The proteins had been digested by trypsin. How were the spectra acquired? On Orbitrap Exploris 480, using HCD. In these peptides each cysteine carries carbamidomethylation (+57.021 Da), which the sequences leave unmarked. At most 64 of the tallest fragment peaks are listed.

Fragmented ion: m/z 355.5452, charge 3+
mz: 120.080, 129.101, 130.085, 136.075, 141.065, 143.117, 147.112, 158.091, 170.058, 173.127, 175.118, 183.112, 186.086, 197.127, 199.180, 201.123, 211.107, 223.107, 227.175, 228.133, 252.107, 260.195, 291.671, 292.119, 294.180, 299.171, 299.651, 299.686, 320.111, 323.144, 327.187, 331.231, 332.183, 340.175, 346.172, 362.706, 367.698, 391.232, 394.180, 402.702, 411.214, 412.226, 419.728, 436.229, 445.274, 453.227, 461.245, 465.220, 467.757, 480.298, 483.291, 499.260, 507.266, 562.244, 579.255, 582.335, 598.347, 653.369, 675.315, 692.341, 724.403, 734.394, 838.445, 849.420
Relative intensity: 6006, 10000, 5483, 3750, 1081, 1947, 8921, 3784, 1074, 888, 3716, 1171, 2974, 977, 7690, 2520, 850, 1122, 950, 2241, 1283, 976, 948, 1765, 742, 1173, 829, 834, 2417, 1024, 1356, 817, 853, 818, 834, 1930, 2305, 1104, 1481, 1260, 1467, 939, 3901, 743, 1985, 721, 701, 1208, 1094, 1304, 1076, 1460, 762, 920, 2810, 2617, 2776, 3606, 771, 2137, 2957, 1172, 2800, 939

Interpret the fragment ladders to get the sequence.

The precursor has m/z 355.5452 and charge 3+, which gives a neutral mass of 1063.614 Da.

y ions read from the C-terminal end; the starting point is water plus a proton (19.018):
y1 147.112: +128.094 = K
y2 260.195: +113.083 = L/I
y3 331.231: +71.036 = A
y4 445.274: +114.043 = N
y5 582.335: +137.061 = H
y6 653.369: +71.034 = A
y7 724.403: +71.034 = A
y8 838.445: +114.042 = N
What is left from the last y ion to MH+: 226.18 = possibly L/I + L/I

Stepping through the b ions from the N-terminus, beginning from a proton (1.007):
b2 227.175: +226.168 = possibly L/I + L/I
b ion 483.291: +256.116 = possibly Q + Q
b ion 734.394: +251.103 = maybe H + N; order not shown
Remainder from the last b ion to MH+ minus water: 312.22 = possibly R + R

The steps fix [226.168]NAAHNALK, where a mass stands for residues that they leave open. Mass does not tell L from I, so L stands for either.

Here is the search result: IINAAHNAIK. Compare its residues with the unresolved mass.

226.168 Da is II, whose residues add up to 226.168.
Total: 1063.614 Da calculated, 1063.614 Da from the precursor.

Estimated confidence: near certain
Annotation: 129.10 [y1-H2O], 147.11 [y1], 199.18 [a2], 130.09 [y1-NH3], 419.73 [y8++], 158.09 [int(NA-CO)], 653.37 [y6], 186.09 [int(NA)], 724.40 [y7], 838.45 [y8], 582.34 [y5], 367.70 [b7++], 228.13 [int(IN)], 445.27 [y4], 362.71 [y7++], 394.18 [int(NAAH)], 411.21 [y8-NH3++], 327.19 [y6++], 252.11 [int(HN)], 299.17 [int(INA)], 734.39 [b7], 467.76 [y9-NH3++], 483.29 [b5], 323.14 [int(AHN)], 260.20 [y2], 227.18 [b2], 291.67 [y5++], 331.23 [y3], 436.23 [int(HNAI)]